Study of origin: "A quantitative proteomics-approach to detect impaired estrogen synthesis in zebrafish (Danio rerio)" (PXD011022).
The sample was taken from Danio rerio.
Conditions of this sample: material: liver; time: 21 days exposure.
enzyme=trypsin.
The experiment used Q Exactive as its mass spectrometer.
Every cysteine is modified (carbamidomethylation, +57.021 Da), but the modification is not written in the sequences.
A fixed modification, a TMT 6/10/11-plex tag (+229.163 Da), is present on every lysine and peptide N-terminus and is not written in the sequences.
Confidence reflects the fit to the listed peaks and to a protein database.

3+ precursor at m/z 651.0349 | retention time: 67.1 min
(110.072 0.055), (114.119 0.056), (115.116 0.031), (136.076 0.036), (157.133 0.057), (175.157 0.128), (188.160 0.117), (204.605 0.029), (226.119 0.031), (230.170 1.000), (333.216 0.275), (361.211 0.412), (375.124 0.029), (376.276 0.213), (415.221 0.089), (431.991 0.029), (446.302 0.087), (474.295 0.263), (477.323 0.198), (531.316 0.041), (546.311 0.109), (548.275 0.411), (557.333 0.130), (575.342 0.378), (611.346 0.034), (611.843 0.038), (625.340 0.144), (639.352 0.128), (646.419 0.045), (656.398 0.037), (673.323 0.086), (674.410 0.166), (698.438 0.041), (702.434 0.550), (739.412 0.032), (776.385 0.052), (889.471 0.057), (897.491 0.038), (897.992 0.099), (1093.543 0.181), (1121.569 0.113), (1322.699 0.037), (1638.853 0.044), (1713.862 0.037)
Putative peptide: LMTVVSMDDLIQK 0.85; else none of these 0.15
Molecular formula: C80[13C]8H153N17[15N]2O25S2; Error: -5.5 ppm; Explained intensity: 40%; Backbone bonds with an ion: 4 of 12; Taxon: Danio rerio; Precursor neutral mass: 1950.083 Da
Peak labels: 230.170 = tag ion, 575.342 = b3, 474.295 = b2, 376.276 = y1, 674.410 = b4, 557.333 = b3-H2O, 639.352 = y9++, 446.302 = a2, 646.419 = a4, 656.398 = b4-H2O, 739.412 = y11++